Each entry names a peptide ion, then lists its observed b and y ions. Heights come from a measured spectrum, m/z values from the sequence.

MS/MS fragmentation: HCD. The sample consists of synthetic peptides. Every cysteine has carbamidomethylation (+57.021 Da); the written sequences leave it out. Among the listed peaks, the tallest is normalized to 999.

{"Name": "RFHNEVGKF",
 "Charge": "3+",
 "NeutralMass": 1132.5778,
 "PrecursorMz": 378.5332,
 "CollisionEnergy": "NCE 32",
 "data": [[166.086, 869, "y1"], [221.121, 410, "b3++"], [278.143, 669, "b4++"], [294.181, 190, "y2"], [304.177, 519, "b2"], [342.664, 959, "b5++"], [351.203, 390, "y3"], [441.236, 999, "b3"], [450.271, 110, "y4"], [555.279, 360, "b4"], [684.321, 559, "b5"], [783.390, 70, "b6"], [840.411, 100, "b7"]]}

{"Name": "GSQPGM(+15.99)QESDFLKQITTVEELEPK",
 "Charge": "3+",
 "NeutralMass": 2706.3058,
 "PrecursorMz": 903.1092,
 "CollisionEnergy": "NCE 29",
 "data": [[145.061, 75, "b2"], [147.113, 150, "y1"], [244.166, 999, "y2"], [273.119, 100, "b3"], [370.172, 50, "b4"], [373.208, 100, "y3"], [486.292, 125, "y4"], [615.335, 150, "y5"], [707.893, 175, "y12++"], [744.377, 200, "y6"], [843.446, 200, "y7"], [938.999, 50, "y16++"], [944.494, 300, "y8"], [1003.520, 150, "y17++"], [1045.541, 799, "y9"], [1067.549, 175, "y18++"], [1141.067, 50, "y19++"], [1158.625, 325, "y10"], [1169.578, 100, "y20++"], [1218.104, 874, "y21++"], [1286.684, 225, "y11"], [1414.779, 75, "y12"]]}

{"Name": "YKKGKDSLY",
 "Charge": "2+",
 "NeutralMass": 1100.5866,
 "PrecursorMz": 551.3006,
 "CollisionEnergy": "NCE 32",
 "data": [[182.081, 350, "y1"], [292.166, 390, "b2"], [295.165, 70, "y2"], [382.197, 20, "y3"], [404.222, 50, "b7++"], [405.721, 60, "y7++"], [420.261, 40, "b3"], [460.764, 999, "b8++"], [469.769, 400, "y8++"], [477.282, 20, "b4"], [605.377, 40, "b5"], [625.319, 30, "y5"], [682.341, 300, "y6"], [720.404, 50, "b6"], [807.436, 60, "b7"], [810.436, 929, "y7"], [920.520, 130, "b8"], [938.531, 70, "y8"]]}

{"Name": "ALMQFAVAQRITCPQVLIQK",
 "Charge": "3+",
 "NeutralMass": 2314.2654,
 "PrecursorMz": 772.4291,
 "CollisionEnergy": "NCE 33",
 "data": [[147.113, 307, "y1"], [185.128, 768, "b2"], [275.171, 448, "y2"], [316.169, 141, "b3"], [388.255, 359, "y3"], [444.228, 102, "b4"], [501.340, 397, "y4"], [591.296, 51, "b5"], [600.408, 128, "y5"], [678.395, 38, "y11++"], [742.424, 102, "y12++"], [777.943, 371, "y13++"], [825.519, 282, "y7"], [827.477, 384, "y14++"], [862.996, 858, "y15++"], [936.530, 999, "y16++"], [985.550, 102, "y8"], [1000.559, 500, "y17++"], [1066.079, 269, "y18++"], [1086.598, 102, "y9"]]}